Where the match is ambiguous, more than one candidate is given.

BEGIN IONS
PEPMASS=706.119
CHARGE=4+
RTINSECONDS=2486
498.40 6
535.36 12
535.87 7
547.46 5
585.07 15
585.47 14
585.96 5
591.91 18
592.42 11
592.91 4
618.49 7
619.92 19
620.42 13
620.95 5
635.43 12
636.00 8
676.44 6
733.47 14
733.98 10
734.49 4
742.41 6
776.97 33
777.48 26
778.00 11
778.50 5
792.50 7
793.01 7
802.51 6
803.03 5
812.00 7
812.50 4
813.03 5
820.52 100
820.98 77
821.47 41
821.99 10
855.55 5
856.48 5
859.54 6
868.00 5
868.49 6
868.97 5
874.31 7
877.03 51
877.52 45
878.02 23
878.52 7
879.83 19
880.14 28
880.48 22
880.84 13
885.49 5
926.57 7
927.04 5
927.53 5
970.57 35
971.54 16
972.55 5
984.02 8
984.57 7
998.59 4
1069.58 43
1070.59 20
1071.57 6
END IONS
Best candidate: AIAELDELDVISSNIIQDHVQELEK (99%)
Modified residues: none; Calculated monoisotopic mass: 2820.4393 Da; Matched intensity: 40%; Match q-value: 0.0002; Protein: Ferritin, Dps family protein (Blon_0029, B7GSI5); Protein positions: 125-149; Protein's organism: Bifidobacterium longum; Measured neutral mass: 2820.447 Da; Order taken from the database: A1-I2, A3-L5, D6-E7, N14-I15, I16-K25
Ion assignments:
498.40,b5
619.92,y10^2
635.43,b12^2
733.47,y12^2
742.41,b7
776.97,y13^2
820.52,y14^2
855.55,b8
877.03,y15^2
880.14,y23^3
926.57,y16^2
970.57,b9 or b18^2
984.02,y17^2
1069.58,b10
1070.59,b10 isotope

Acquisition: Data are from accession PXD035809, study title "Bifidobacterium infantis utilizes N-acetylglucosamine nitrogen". The study's record names Bifidobacterium longum subsp. infantis and Bifidobacterium longum subsp. infantis ATCC 15697 = JCM 1222 = DSM 20088. Experimental condition: strain: ATCC 15697 (UMA 272); material: cells; medium: modified MRS with L-cysteine 0.03% only; time: mid-exponential phase. The digestion used trypsin. Spectrometer: Orbitrap Fusion. Fragment masses are of low resolution, good to about 0.5 m/z.